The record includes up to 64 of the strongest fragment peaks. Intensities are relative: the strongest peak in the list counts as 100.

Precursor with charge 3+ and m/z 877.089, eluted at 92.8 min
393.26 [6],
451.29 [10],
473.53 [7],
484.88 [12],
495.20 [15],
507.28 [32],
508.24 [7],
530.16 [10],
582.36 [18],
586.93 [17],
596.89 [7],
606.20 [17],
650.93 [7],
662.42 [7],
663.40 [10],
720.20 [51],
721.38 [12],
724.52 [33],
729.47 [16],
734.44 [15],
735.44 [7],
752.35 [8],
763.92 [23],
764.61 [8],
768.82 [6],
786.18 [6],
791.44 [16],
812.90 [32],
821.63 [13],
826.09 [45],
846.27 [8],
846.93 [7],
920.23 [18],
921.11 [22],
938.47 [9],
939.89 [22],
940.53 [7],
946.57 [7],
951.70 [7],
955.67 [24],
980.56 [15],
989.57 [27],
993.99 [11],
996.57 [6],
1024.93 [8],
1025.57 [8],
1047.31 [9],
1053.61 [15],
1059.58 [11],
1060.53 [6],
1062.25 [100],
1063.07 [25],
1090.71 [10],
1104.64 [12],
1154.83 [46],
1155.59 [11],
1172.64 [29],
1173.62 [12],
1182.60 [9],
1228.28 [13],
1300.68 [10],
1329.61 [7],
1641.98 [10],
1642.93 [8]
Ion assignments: 393.26 y3; 507.28 y4; 508.24 y4+i; 586.93 b7²⁺; 606.20 y5; 650.93 b8²⁺; 720.20 y6; 721.38 y6+i; 724.52 b9²⁺; 729.47 y12²⁺; 791.44 y7; 846.27 b11²⁺; 920.23 b12²⁺; 938.47 y8; 955.67 b13²⁺; 1053.61 y9; 1059.58 b6; 1060.53 b6+i; 1062.25 b15²⁺; 1154.83 b17²⁺; 1172.64 b7; 1173.62 b7+i; 1182.60 y10; 1228.28 b18²⁺; 1300.68 b8; 1329.61 y11
ID: [TMTpro]-YGM[Oxidation]NC[Carbamidomethyl]LIQFEDFANVNAFR (high, 99%)
Formula: C111[13C]7H174N28[15N]2O34S2 | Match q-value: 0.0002 | From protein: NADP-dependent malic enzyme (ME1, P48163) | Protein positions: 236-254 | Order taken from the database: Y1-L6

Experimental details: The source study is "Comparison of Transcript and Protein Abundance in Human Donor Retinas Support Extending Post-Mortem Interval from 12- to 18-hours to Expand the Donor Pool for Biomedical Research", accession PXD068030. Taxon: Homo sapiens. Recorded for this sample: material: retina (macular punch inferior to fovea); mixed in multiplex: post-mortem interval 12 h and 18 h, 7 donors; fraction: high pH fraction 29% acetonitrile. The proteins were cleaved with trypsin. Run on Orbitrap Eclipse, fragmented with CID. MS2 resolution: low (0.5 m/z tolerance).